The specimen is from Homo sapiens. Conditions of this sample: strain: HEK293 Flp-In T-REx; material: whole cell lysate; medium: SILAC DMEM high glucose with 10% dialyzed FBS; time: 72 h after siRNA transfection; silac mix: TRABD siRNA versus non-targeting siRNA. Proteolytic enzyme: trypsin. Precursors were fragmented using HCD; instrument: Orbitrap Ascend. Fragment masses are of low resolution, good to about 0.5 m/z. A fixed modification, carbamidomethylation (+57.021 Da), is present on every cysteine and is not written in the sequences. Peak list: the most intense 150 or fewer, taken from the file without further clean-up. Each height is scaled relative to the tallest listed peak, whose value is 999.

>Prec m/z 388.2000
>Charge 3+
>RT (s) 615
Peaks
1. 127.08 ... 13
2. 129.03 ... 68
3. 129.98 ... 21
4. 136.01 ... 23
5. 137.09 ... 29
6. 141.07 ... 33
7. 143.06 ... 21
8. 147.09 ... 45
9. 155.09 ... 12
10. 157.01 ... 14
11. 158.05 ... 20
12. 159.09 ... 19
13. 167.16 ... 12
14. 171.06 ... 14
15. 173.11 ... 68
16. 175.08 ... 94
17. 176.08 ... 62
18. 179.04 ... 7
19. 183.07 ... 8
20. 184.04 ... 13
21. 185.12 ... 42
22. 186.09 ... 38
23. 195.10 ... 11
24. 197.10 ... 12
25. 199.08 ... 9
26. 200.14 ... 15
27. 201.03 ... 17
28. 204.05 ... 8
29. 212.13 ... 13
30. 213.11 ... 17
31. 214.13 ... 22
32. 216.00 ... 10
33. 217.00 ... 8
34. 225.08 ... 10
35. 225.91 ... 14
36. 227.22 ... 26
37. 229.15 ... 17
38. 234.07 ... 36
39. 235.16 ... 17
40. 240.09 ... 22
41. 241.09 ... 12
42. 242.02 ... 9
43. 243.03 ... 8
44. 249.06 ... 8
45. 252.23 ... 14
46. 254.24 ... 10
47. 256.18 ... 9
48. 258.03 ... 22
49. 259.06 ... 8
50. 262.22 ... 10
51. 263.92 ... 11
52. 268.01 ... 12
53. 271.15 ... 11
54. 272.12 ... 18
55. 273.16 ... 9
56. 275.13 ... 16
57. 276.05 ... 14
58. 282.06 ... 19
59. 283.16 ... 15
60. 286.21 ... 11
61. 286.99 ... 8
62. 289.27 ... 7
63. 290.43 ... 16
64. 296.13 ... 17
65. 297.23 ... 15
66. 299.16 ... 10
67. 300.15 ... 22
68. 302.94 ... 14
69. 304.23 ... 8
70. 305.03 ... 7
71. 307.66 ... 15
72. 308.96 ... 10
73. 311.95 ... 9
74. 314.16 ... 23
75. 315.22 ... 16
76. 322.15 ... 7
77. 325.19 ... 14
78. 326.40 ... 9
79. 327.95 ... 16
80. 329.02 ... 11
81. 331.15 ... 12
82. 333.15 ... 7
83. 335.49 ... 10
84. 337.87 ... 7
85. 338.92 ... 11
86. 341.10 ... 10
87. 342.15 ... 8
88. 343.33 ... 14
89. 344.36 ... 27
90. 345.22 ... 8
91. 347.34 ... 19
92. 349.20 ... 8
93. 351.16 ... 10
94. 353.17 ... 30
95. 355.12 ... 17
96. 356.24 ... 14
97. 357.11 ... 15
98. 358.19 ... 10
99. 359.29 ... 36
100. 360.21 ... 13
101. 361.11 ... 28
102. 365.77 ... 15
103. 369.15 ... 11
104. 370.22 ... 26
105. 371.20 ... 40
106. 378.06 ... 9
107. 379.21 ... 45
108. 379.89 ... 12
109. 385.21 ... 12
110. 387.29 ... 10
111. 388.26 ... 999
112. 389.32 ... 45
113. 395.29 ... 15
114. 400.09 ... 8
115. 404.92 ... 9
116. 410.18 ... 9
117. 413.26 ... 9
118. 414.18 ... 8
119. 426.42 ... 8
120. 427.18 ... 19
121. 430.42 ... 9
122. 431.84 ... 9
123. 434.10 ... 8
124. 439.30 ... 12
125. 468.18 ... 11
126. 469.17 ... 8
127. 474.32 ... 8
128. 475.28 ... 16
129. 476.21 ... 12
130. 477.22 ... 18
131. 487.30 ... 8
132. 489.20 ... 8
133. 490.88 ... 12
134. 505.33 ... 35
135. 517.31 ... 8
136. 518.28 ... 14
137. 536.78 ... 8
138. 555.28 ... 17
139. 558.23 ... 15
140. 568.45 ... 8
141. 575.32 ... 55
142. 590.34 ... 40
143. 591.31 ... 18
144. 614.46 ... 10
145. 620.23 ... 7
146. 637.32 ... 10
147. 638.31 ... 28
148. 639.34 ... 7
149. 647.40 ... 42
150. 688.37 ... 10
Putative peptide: SPPPPYPGNAR[+10.0083]
Match confidence: very high
Next best: none found
Mods: a heavy SILAC label on R11
Formula: C46[13C]6H77N11[15N]4O15
Monoisotopic mass: 1161.5806 Da
Precursor error: -2.1 ppm
Explained intensity: 4%
Backbone bonds with an ion: 5 of 10
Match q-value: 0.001
Fragment annotation: b4+ (379.21), y3+ (370.22), imm(Y) (136.01), b3+ (282.06), y4+ (427.18), y2+ (256.18)